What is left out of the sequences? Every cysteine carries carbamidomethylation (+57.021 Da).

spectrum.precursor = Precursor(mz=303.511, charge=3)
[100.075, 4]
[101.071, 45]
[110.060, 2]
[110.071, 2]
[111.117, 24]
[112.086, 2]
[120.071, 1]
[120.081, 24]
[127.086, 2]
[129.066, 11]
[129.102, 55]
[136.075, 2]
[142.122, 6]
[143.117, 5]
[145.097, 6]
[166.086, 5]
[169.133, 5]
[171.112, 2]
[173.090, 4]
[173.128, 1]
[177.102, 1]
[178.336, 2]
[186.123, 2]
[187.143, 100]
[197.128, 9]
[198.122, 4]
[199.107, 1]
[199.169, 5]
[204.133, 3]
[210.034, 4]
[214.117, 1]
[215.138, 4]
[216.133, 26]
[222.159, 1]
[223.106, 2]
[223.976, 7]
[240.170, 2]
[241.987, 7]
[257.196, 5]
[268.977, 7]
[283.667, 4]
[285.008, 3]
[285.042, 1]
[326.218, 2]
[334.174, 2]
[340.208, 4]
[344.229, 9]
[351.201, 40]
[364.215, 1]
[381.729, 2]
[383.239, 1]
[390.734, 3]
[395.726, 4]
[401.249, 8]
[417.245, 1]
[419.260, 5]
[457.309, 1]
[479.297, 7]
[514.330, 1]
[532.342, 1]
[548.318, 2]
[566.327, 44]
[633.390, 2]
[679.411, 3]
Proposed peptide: GATISKKGF [99%]
Modified residues: none | Molecular formula: C41H69N11O12 | Theoretical neutral mass: 907.5127 Da | Intensity explained: 39% | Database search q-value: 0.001 | Protein match: Histone H2B type 1-A (H2BC1, Q96A08) | Residues: 8-16 | Residues whose order the peaks leave open: G1-A2
Explained peaks: 166.09 [y1], 223.11 [y2], 351.20 [y3], 479.30 [y4], 566.33 [y5], 283.67 [y5^2], 679.41 [y6], 340.21 [y6^2], 390.73 [y7^2], 129.07 [b2], 334.17 [y3-NH3], 548.32 [y5-H2O], 381.73 [y7-H2O^2], 417.25 [y8-H2O^2], 101.07 [a2], 326.22 [SKK-H2O internal], 344.23 [SKK internal], 401.25 [SKKG internal], 457.31 [ISKK internal], 120.08 [immonium F]

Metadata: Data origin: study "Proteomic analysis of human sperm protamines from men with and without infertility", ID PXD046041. The sample derives from Homo sapiens. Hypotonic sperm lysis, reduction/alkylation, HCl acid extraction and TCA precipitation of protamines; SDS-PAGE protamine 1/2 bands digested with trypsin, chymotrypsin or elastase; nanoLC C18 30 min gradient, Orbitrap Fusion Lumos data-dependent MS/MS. Sample conditions: material: sperm; extract: acid-extracted protamines, gel bands of protamine 1 and 2. Digestion was done with chymotrypsin. These spectra were measured on Orbitrap Fusion Lumos.